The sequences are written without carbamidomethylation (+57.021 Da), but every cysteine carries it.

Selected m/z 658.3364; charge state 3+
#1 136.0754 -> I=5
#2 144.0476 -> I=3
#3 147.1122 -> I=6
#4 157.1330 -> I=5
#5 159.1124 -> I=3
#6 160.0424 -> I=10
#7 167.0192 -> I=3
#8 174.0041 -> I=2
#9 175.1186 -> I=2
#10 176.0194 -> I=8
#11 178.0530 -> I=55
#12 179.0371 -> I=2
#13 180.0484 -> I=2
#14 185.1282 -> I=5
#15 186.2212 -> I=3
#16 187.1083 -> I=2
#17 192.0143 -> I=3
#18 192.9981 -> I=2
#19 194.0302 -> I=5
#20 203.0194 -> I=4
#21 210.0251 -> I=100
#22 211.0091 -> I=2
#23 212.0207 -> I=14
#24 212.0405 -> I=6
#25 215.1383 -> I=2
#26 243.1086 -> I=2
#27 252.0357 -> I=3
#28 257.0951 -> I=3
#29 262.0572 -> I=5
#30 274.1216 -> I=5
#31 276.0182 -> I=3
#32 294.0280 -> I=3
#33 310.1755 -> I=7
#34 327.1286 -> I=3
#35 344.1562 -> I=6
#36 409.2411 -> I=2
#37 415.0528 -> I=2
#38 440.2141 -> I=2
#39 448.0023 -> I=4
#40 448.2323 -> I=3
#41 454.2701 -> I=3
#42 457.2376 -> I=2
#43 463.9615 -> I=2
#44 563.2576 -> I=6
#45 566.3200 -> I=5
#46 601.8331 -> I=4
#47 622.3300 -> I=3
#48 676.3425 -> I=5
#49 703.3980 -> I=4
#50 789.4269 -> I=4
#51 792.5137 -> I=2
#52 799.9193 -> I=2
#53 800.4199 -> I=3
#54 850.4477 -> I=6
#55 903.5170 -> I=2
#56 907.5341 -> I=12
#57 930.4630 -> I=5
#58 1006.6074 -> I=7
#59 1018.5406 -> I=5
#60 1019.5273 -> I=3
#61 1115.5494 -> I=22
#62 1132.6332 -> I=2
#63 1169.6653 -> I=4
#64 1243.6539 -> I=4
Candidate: ICTNQLKPNDLIDCIR (0.99)
Modified residues: only the fixed ones; Elemental formula: C82H141N25O27S2; Precursor mass error: +0.2 ppm; Share of listed intensity explained: 17%; Bond coverage: 10 of 15; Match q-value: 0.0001; Precursor neutral mass: 1971.987 Da
Assignments:
| m/z | ion |
|---|---|
| 1115.5494 | y9 |
| 563.2576 | y4 |
| 850.4477 | y14²⁺ |
| 676.3425 | y5 |
| 274.1216 | b2 |
| 930.4630 | y15²⁺ |
| 789.4269 | y6 |
| 1243.6539 | y10 |
| 800.4199 | y13²⁺ 13C |
| 448.2323 | y3 |
| 622.3300 | y10²⁺ |
| 799.9193 | y13²⁺ |
| 175.1186 | y1 |

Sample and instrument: The biological source of the sample is Drosophila melanogaster. Whole flies lysed, anti-GFP immunoprecipitation (uMACS), methanol/ammonium acetate precipitation, reduction-alkylation, trypsin digestion; nanoLC C18 reversed-phase, Q Exactive Plus, positive mode DDA, HCD; spectral counting. Proteins were digested with trypsin.